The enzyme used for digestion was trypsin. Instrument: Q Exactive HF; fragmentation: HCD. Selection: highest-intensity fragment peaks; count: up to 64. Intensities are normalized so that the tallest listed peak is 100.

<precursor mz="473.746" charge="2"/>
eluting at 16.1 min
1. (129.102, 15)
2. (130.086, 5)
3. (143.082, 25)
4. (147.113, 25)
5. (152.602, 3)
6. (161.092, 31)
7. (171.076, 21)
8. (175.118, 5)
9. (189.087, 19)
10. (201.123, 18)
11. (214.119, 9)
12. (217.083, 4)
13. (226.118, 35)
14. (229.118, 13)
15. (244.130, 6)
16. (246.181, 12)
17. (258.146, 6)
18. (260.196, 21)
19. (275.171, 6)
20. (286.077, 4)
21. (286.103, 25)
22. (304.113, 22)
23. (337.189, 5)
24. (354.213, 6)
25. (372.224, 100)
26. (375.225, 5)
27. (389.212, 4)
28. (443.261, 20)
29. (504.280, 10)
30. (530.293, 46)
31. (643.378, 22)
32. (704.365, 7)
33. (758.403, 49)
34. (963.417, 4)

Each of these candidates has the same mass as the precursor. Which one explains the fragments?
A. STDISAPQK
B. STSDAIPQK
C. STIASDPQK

Which one? A, STDISAPQK. The counts of b and y ions that match are 9 for A, 5 for B and 6 for C.

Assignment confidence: almost certain, 99%
Peak annotations:
- y1-H2O, 129.10
- y1-NH3, 130.09
- y1, 147.11
- a2, 161.09
- b2-H2O, 171.08
- b2, 189.09
- int. IS, 201.12
- int. TD, 217.08
- int. PQ, 226.12
- int. DI, 229.12
- y2-NH3, 258.15
- y2, 275.17
- b3-H2O, 286.10
- b3, 304.11
- y3-H2O, 354.21
- y3, 372.22
- y4, 443.26
- y5, 530.29
- y6, 643.38
- y7, 758.40